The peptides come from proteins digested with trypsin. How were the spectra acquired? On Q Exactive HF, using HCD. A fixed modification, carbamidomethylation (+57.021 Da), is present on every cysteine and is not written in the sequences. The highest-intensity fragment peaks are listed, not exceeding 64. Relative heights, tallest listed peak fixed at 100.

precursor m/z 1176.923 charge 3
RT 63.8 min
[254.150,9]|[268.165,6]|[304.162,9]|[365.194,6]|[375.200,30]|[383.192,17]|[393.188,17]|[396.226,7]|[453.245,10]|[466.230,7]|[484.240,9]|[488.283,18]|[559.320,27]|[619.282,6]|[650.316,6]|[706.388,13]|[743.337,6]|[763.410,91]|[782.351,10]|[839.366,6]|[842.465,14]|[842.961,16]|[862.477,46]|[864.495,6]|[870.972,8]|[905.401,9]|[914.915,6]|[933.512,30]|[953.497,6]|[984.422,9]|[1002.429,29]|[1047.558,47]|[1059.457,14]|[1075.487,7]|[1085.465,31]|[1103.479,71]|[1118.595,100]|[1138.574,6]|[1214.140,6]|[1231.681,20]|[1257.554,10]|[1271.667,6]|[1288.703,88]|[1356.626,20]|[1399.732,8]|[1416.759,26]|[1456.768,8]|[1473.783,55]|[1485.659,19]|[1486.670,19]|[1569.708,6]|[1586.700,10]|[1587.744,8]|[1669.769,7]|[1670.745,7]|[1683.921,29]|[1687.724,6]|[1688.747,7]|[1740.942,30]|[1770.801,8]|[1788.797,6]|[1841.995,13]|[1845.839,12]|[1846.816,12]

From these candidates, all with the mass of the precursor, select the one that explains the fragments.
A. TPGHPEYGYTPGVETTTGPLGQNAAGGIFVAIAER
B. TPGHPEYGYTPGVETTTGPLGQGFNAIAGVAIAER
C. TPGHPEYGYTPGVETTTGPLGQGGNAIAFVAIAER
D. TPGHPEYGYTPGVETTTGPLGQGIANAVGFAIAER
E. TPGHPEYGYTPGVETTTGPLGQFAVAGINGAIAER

Answer: D

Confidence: 99%
Fragment assignments: internal PGV at 254.150 | internal GPL at 268.165 | y2 at 304.162 | a4 at 365.194 | y3 at 375.200 | internal PGVE at 383.192 | b4 at 393.188 | internal PLGQ at 396.226 | internal PLGQG at 453.245 | internal PGVET at 484.240 | y4 at 488.283 | y5 at 559.320 | b6 at 619.282 | y6 at 706.388 | b14++ at 743.337 | y7 at 763.410 | b7 at 782.351 | b8 at 839.366 | y17++ at 842.465 | y17++ 13C at 842.961 | y8 at 862.477 | y18++ at 870.972 | y9 at 933.512 | b9-H2O at 984.422 | b9 at 1002.429 | y10 at 1047.558 | a10 at 1075.487 | b10-H2O at 1085.465 | b10 at 1103.479 | y11 at 1118.595 | y12 at 1231.681 | b12 at 1257.554 | y13-NH3 at 1271.667 | y13 at 1288.703 | b13 at 1356.626 | y14-NH3 at 1399.732 | y14 at 1416.759 | y15-NH3 at 1456.768 | y15 at 1473.783 | b14 at 1485.659 | b14 13C at 1486.670 | b15 at 1586.700 | y17 at 1683.921 | y18 at 1740.942 | b17-H2O at 1770.801 | b17 at 1788.797 | y19 at 1841.995 | b18 at 1845.839